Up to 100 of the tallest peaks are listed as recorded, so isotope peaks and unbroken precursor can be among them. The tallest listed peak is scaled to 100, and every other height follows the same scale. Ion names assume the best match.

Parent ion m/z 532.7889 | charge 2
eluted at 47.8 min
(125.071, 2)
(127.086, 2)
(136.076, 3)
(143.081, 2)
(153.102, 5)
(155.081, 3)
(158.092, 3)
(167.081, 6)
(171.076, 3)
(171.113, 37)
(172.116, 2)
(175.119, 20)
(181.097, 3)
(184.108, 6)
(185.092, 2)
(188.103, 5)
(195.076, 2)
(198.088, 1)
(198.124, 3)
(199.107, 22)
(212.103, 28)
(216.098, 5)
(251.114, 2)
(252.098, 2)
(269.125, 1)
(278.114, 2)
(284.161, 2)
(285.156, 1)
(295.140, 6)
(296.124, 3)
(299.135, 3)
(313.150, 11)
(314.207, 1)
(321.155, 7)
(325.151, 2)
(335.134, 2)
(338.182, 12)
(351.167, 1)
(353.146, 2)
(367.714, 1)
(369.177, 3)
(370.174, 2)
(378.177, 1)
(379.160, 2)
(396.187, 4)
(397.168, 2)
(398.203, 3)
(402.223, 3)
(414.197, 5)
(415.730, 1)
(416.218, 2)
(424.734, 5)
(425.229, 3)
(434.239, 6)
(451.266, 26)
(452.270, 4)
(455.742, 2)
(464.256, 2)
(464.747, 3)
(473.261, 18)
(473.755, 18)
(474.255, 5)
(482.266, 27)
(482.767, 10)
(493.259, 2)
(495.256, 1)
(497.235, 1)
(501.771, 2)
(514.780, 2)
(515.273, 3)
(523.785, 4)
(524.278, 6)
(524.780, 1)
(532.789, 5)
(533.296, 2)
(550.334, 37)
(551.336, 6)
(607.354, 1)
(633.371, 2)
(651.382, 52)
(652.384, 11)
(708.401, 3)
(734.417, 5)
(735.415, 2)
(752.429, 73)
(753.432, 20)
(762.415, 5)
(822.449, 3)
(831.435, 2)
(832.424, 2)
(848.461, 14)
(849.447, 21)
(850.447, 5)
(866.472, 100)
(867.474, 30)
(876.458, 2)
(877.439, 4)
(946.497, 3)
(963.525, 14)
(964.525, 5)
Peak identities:
175.12	y1 +R
338.18	y2 +Y
451.27	y3 +L
550.33	y4 +V
651.38	y5 +T
752.43	y6 +T
866.47	y7 +N
963.53	y8 +P
482.27	y8++
199.11	b2 +TP
313.15	b3 +N
414.20	b4 +T
158.09	y1-NH3
321.16	y2-NH3
434.24	y3-NH3
633.37	y5-H2O
734.42	y6-H2O
367.71	y6-H2O++
848.46	y7-H2O
849.45	y7-NH3
424.73	y7-H2O++
425.23	y7-NH3++
946.50	y8-NH3
473.26	y8-H2O++
473.76	y8-NH3++
181.10	b2-H2O
295.14	b3-H2O
296.12	b3-NH3
396.19	b4-H2O
397.17	b4-NH3
497.24	b5-H2O
171.11	a2
285.16	a3
523.79	precursor-H2O++
524.28	precursor-NH3++
532.79	precursor++
184.11	int(PN-CO)
188.10	int(NT-CO)
198.09	int(NT-H2O)
212.10	int(PN)
216.10	int(NT)
314.21	int(TVL)
136.08	imm. Y
172.12	a2 isotope
452.27	y3 isotope
474.26	y8-NH3++ isotope
482.77	y8++ isotope
524.78	precursor-NH3++ isotope
551.34	y4 isotope
652.38	y5 isotope
735.42	y6-H2O isotope
753.43	y6 isotope
850.45	y7-NH3 isotope
867.47	y7 isotope
964.53	y8 isotope
First choice: TPNTTVLYR - 99%
PTMs: none | Molecular formula: C47H77N13O15 | Observed mass: 1063.563 Da | Order taken from the database: none

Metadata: Organism: Marchantia polymorpha. Digestion enzyme: trypsin. Spectra were recorded on Orbitrap Exploris 480 using HCD fragmentation.